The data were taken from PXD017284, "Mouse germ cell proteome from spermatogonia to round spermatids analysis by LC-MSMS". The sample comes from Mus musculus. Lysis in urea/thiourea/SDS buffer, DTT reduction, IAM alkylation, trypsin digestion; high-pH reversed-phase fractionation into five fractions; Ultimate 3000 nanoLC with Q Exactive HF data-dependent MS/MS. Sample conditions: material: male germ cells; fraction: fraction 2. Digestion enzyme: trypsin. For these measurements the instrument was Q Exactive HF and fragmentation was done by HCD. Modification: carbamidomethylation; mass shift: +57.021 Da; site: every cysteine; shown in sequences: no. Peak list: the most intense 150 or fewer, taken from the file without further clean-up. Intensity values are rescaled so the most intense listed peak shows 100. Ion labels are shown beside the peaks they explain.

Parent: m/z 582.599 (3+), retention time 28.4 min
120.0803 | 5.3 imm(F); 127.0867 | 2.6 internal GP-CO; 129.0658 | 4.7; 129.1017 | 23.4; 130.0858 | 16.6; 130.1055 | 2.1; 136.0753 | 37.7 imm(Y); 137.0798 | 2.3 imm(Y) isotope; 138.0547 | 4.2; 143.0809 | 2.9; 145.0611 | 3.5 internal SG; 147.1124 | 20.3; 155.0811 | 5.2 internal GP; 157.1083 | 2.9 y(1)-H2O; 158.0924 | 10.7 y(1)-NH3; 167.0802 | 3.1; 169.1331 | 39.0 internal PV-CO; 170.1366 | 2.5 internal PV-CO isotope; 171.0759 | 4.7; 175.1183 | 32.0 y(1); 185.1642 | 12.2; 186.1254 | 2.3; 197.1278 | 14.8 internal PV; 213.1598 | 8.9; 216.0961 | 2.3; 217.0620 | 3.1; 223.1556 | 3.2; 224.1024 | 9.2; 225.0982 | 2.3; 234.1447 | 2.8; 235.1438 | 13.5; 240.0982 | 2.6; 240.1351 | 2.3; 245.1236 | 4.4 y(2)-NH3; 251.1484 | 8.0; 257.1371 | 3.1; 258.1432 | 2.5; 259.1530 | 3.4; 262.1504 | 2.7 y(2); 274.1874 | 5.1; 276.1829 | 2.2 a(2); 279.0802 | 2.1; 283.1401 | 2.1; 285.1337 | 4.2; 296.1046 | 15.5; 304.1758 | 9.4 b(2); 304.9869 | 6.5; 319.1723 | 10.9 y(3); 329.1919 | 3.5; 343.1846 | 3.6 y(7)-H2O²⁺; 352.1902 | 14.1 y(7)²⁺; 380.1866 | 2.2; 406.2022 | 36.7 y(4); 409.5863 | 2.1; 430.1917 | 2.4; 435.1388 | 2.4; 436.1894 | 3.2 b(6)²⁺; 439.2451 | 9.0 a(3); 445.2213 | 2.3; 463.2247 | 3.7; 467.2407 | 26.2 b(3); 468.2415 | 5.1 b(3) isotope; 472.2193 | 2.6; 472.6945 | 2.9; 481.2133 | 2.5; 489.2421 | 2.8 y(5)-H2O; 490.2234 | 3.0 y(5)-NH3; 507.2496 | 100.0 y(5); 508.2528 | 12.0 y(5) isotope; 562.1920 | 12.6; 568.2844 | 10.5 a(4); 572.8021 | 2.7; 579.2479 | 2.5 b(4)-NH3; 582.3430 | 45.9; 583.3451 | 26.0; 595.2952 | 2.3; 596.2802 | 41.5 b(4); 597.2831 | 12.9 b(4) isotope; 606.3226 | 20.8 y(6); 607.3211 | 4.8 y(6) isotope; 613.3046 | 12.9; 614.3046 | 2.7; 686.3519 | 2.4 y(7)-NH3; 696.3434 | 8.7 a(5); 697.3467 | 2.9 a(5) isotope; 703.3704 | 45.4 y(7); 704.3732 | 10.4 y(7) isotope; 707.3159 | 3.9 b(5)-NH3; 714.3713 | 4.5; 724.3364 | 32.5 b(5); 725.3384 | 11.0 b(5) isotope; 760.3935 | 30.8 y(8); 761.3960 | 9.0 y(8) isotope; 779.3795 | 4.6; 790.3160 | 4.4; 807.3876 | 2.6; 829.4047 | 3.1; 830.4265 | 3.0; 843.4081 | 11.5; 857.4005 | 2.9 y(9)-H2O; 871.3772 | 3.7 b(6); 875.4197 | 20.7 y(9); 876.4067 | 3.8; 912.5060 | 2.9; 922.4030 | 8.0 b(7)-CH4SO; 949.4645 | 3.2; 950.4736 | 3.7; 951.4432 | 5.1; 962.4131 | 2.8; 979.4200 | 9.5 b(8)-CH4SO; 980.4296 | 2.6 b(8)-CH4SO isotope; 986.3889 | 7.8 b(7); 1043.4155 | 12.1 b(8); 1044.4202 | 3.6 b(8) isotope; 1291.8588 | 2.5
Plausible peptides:
1. RFYEQM[+15.9949]N[+0.9840]GPVTSGSR: firm, 99%
Theoretical neutral mass: 1744.7839 Da; Share of listed intensity explained: 65%; Backbone bonds with an ion: 13 of 14; Protein: Elongation factor 1-delta (Eef1d, P57776); Species: Mus musculus